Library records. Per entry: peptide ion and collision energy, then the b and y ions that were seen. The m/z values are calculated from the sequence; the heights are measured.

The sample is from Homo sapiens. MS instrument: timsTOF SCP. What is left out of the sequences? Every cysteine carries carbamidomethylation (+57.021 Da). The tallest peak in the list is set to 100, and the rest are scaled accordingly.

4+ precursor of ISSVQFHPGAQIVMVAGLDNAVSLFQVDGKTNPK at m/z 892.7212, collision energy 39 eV
459.256  41% (y4), 515.282  81% (b5)
567.301  91% (y10^2), 576.793  72% (b11^2)
633.336  63% (b12^2), 682.870  75% (b13^2)
748.390  66% (b14^2), 759.400  36% (y7)
797.924  41% (b15^2), 799.410  30% (b7)
809.433  93% (y15^2), 833.443  100% (b16^2)
952.000  41% (y18^2), 953.484  41% (b9)
986.527  69% (y9), 987.518  96% (y19^2)
1037.052  56% (y20^2), 1102.573  54% (y21^2)
1265.664  31% (b12), 1594.841  7% (b15)

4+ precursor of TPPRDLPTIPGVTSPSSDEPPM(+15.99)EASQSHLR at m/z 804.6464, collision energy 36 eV
512.294  30% (y4), 567.289  76% (b5)
622.854  66% (b12^2), 634.806  61% (y11^2)
878.473  52% (b8), 892.399  63% (y16^2)
935.915  43% (y17^2), 974.487  66% (b19^2)
991.557  36% (b9), 1113.011  100% (y21^2)

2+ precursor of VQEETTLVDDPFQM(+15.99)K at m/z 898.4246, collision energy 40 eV
294.148  80% (y2), 357.177  81% (b3)
422.207  100% (y3), 486.219  56% (b4)
569.275  59% (y4), 587.267  39% (b5)
666.328  85% (y5), 688.315  39% (b6)
781.355  21% (y6), 801.399  88% (b7)
896.382  84% (y7), 900.467  87% (b8)
995.450  71% (y8), 1015.494  59% (b9)
1108.534  54% (y9), 1130.521  43% (b10)
1209.582  47% (y10), 1439.672  80% (y12)
1568.715  37% (y13)

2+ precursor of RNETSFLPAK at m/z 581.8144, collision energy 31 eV
315.203  100% (y3), 400.194  95% (b3)
588.274  58% (b5), 735.342  57% (b6)
848.426  65% (b7)

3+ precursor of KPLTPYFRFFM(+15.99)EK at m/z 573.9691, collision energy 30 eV
339.239  46% (b3), 423.191  62% (y3)
440.287  32% (b4), 510.752  13% (y7^2)
570.259  76% (y4), 640.810  76% (y9^2)
691.334  100% (y10^2), 717.328  31% (y5)
747.876  75% (y11^2), 787.397  52% (b12^2)
796.403  68% (y12^2), 1020.497  16% (y7)

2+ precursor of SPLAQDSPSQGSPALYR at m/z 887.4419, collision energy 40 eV
338.182  77% (y2), 369.213  73% (b4)
497.272  32% (b5), 522.303  100% (y4)
612.299  62% (b6), 619.356  16% (y5)
699.331  57% (b7), 706.388  60% (y6)
1068.496  16% (b11), 1075.553  48% (y10)
1277.612  58% (y12)

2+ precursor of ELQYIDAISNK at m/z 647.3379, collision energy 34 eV
261.156  64% (y2), 348.188  93% (y3)
371.193  92% (b3), 461.272  68% (y4)
532.309  87% (y5), 534.256  62% (b4)
647.336  74% (y6), 647.340  100% (b5)
760.420  65% (y7), 833.404  86% (b7)
923.483  19% (y8), 946.488  38% (b8)
1033.520  50% (b9), 1051.542  36% (y9)

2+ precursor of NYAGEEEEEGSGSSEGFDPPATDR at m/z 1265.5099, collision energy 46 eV
349.151  45% (b3), 391.194  46% (y3)
462.231  44% (y4), 535.215  54% (b5)
559.283  30% (y5), 656.336  100% (y6)
664.257  22% (b6), 771.363  45% (y7)
793.300  37% (b7), 922.342  61% (b8)
975.453  62% (y9), 1051.385  81% (b9)
1195.439  41% (b11), 1479.635  22% (y15)

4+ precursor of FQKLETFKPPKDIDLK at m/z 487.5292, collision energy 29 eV
260.197  100% (y2), 375.224  76% (y3)
463.271  78% (y8^2), 488.308  95% (y4)
517.313  72% (b4), 527.319  84% (y9^2)
600.853  76% (y10^2), 651.377  38% (y11^2)
731.430  61% (y6), 828.483  53% (y7)
925.535  74% (y8)

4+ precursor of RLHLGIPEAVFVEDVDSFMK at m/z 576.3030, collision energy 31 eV
345.724  86% (b6^2), 407.251  57% (b3)
425.222  52% (y3), 458.772  73% (b8^2)
494.290  80% (b9^2), 512.254  71% (y4)
520.335  66% (b4), 535.247  70% (y9^2)
543.825  72% (b10^2), 577.357  45% (b5)
617.359  64% (b11^2), 627.281  31% (y5)
690.441  100% (b6), 726.349  72% (y6)
788.928  44% (b14^2), 838.462  6% (b15^2)
841.376  46% (y7), 916.536  41% (b8)
970.419  66% (y8), 987.573  29% (b9)
1069.487  32% (y9), 1086.642  20% (b10)

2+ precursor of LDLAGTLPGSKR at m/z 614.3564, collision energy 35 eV
229.118  10% (b2), 303.214  14% (y2)
342.202  16% (b3), 390.246  14% (y3)
413.239  19% (b4), 447.267  7% (y4)
470.261  10% (b5), 544.320  100% (y5)
571.309  15% (b6), 657.404  32% (y6)
684.393  14% (b7), 758.452  12% (y7)
781.445  9% (b8), 815.473  43% (y8)
886.510  35% (y9), 999.595  6% (y10)
1114.621  8% (y11)

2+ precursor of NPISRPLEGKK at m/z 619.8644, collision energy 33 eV
332.229  88% (y3), 568.320  78% (b5)
827.510  42% (y7), 907.500  41% (b8)
914.542  70% (y8), 964.521  25% (b9)
1092.616  100% (b10)

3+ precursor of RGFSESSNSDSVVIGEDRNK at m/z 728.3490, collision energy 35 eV
515.288  71% (y9^2), 577.273  100% (b5)
627.273  45% (b12^2), 659.833  50% (y12^2)
661.326  48% (y5), 676.807  61% (b13^2)
718.348  79% (y6), 751.337  45% (b7)
831.432  29% (y7), 868.408  34% (y16^2)
930.500  20% (y8)

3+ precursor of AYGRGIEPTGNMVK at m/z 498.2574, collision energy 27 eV
235.108  54% (b2), 309.672  77% (b6^2)
373.697  95% (y7^2), 374.193  85% (b7^2)
377.222  47% (y3), 448.230  53% (b4)
473.243  87% (b9^2), 491.265  59% (y4)
501.754  83% (b10^2), 505.252  53% (b5)
523.271  39% (y10^2), 548.286  91% (y5)
618.336  77% (b6), 624.296  6% (b12^2)
629.832  100% (y12^2), 649.334  56% (y6)
711.364  87% (y13^2), 746.387  90% (y7)
747.378  97% (b7)